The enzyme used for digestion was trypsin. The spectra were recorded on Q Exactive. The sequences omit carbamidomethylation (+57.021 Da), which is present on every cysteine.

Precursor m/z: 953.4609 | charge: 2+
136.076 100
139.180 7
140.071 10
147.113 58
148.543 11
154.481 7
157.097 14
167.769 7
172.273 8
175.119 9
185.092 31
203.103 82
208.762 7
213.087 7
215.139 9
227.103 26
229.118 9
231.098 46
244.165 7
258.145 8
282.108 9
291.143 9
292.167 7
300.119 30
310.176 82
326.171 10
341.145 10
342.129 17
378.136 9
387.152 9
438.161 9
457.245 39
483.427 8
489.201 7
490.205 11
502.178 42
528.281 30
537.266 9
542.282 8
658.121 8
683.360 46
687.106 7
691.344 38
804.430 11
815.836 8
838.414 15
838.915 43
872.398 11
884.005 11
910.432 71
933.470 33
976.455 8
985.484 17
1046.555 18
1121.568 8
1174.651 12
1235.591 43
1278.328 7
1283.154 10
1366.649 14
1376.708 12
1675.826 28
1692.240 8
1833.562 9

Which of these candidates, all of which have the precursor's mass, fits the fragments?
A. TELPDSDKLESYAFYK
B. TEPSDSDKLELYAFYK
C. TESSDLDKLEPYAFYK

Answer: B (TEPSDSDKLELYAFYK).

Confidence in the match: 0.99
Annotated peaks:
mz,ion
147.113,y1
310.176,y2
457.245,y3
528.281,y4
691.344,y5
804.430,y6
933.470,y7
1046.555,y8
1174.651,y9
1376.708,y11
1675.826,y14
838.414,y14²⁺
231.098,b2
292.167,y2-H2O
213.087,b2-H2O
203.103,a2
157.097,internal PS-CO
185.092,internal PS
227.103,internal EP
282.108,internal PSD-H2O
300.119,internal PSD
387.152,internal PSDS
502.178,internal PSDSD
136.076,Imm-Y